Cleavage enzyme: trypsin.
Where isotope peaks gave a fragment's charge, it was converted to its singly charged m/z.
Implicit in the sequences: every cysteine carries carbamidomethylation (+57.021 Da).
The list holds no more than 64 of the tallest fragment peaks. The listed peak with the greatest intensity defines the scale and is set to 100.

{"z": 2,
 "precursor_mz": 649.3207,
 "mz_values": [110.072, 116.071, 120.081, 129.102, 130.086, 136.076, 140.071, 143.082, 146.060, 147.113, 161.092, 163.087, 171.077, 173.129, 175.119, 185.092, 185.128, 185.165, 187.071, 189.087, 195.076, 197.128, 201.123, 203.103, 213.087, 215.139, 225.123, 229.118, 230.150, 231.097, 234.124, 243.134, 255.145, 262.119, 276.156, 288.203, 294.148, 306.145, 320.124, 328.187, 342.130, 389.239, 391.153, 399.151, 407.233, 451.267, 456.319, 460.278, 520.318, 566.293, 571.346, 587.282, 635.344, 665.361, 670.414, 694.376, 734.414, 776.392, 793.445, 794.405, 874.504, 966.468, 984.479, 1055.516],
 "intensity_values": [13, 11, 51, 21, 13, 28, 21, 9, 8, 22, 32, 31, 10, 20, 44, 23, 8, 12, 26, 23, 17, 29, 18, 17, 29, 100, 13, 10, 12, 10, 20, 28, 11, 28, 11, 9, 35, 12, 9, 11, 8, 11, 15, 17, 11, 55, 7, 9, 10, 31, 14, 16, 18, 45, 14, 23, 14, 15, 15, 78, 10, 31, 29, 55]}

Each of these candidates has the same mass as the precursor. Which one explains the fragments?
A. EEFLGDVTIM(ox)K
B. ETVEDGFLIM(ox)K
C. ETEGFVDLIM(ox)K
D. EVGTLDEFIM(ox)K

C, that is, ETEGFVDLIM(ox)K. Count the b and y ions that match: 3 for A, 5 for B, 7 for C and 4 for D.

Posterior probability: 99%
Peak assignments:
120.081: imm. F
129.102: y1-H2O
130.086: y1-NH3
147.113: y1
203.103: a2
213.087: b2-H2O
230.150: y2-CH4SO
231.097: b2
294.148: y2
342.130: b3-H2O
399.151: b4-H2O
407.233: y3
456.319: y4-CH4SO
520.318: y4
571.346: y5-CH4SO
635.344: y5
670.414: y6-CH4SO
734.414: y6
874.504: y8-CH4SO